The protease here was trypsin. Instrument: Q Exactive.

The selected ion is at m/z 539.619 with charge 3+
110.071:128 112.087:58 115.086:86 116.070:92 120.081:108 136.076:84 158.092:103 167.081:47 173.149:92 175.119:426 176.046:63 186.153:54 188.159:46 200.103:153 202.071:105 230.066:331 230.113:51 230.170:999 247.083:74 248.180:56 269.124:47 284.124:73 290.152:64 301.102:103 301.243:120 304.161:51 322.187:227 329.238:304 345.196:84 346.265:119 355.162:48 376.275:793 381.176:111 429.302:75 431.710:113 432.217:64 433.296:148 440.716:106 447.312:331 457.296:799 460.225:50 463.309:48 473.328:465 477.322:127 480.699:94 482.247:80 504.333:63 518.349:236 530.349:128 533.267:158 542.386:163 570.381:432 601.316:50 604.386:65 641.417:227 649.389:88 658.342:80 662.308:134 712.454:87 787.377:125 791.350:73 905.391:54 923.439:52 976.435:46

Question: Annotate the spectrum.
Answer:
175.119 y1 +R
304.161 y2 +E
432.217 y3 +Q
533.267 y4 +T
662.308 y5 +E
791.350 y6 +E
905.391 y7 +N
976.435 y8 +A
329.238 b1 +(+229.16)-V
457.296 b2 +Q
570.381 b3 +I
641.417 b4 +A
712.454 b5 +A
158.092 y1-17
301.243 a1
429.302 a2
542.386 a3
112.087 immonium R-17
230.170 tag ion

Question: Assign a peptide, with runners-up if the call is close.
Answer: (+229.16)-VQIAANEETQER (near certain, 99%)

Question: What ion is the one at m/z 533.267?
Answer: Ion y4 is the peak at m/z 533.267: the last 4 residues (TQER), charge 1+.

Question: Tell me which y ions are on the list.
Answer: y1, y2, y3, y4, y5, y6, y7 and y8.